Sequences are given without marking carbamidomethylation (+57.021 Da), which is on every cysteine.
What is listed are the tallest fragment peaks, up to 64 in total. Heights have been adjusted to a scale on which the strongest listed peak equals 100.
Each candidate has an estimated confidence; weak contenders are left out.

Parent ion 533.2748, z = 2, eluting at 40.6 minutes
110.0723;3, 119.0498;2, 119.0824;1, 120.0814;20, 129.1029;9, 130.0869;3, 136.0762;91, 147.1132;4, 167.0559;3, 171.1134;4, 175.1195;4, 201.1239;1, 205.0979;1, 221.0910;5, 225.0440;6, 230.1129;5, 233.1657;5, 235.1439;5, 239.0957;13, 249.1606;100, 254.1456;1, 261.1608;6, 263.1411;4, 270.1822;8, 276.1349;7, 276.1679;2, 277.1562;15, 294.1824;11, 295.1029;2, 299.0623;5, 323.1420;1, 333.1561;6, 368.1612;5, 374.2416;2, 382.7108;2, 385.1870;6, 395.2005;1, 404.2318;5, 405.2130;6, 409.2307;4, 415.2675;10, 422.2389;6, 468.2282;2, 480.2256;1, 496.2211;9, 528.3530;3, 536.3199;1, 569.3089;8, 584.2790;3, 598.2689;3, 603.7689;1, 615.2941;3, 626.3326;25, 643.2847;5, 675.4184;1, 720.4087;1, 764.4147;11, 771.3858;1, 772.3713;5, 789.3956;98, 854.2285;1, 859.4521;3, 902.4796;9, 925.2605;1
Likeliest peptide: YIYGFQFK
Chance of being right: 0.99
Competing matches: none in contention
Error: +1.8 ppm | Bond coverage: 7 of 7 | Protein match: Ecto-ADP-ribosyltransferase 3 (ART3, Q13508) | Precursor neutral mass: 1064.535 Da
Annotated peaks: {"147.1132": "y1 +K", "294.1824": "y2 +F", "422.2389": "y3 +Q", "569.3089": "y4 +F", "626.3326": "y5 +G", "789.3956": "y6 +Y", "395.2005": "y6++", "902.4796": "y7 +I", "277.1562": "b2 +YI", "772.3713": "b6", "129.1029": "y1-H2O", "130.0869": "y1-NH3", "404.2318": "y3-H2O", "405.2130": "y3-NH3", "249.1606": "a2", "205.0979": "int. GF", "221.0910": "int. YG", "276.1349": "int. FQ", "333.1561": "int. GFQ", "368.1612": "int. YGF", "480.2256": "int. GFQF", "496.2211": "int. YGFQ", "120.0814": "Imm-F", "136.0762": "Imm-Y"}

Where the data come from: Organism: Homo sapiens. Fragmentation method: HCD.